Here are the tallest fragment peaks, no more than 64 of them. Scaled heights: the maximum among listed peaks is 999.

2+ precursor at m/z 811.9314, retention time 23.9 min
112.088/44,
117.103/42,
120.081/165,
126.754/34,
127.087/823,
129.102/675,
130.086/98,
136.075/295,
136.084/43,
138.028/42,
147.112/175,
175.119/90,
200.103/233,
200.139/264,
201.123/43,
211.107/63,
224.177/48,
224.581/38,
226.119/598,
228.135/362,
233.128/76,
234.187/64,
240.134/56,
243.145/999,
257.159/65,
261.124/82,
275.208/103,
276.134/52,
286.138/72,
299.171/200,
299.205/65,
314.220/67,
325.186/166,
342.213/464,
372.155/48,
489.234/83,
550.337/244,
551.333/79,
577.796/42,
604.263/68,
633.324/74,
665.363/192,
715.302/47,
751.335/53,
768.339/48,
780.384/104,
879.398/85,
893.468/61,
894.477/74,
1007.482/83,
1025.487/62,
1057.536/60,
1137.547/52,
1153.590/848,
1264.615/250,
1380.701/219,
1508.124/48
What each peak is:
ion	m/z
immonium F	120.081
y1-H2O	129.102
y1-NH3	130.086
immonium Y	136.075
y1	147.112
int(VQ-CO)	200.139
b2-NH3	226.119
int(VQ)	228.135
int(PY-CO)	233.128
b2	243.145
int(QK)	257.159
int(PY)	261.124
y2	275.208
int(FQ)	276.134
a3	314.220
b3-NH3	325.186
b3	342.213
int(PYLD)	489.234
y4	550.337
int(PYLDD)	604.263
y5	665.363
y6	780.384
y7	893.468
y9	1153.590
y10-NH3	1264.615
y11	1380.701
Possible identities:
- [+43.0058]-AKVQPYLDDFQKK (confidence 99%)
Chemical formula: C74H115N19O22; Calculated monoisotopic mass: 1621.8464 Da; Protein: Apolipoprotein A-I (APOA1, P02647); Location: 119-131; Order not fixed by the main ion series: A1-K2, P5-Y6, F10-Q11

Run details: The sample derives from Homo sapiens. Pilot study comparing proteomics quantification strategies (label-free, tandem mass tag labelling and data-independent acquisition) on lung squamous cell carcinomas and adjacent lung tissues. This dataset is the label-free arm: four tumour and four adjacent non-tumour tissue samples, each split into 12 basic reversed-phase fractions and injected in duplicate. Sample details: material: lung tissue; clinical group: adjacent non-tumor lung; method: label-free LC-MS/MS, Q Exactive, basic reversed-phase fractionation; fraction: bRPLC fraction 02. The enzyme used for digestion was trypsin. Fragmented using HCD.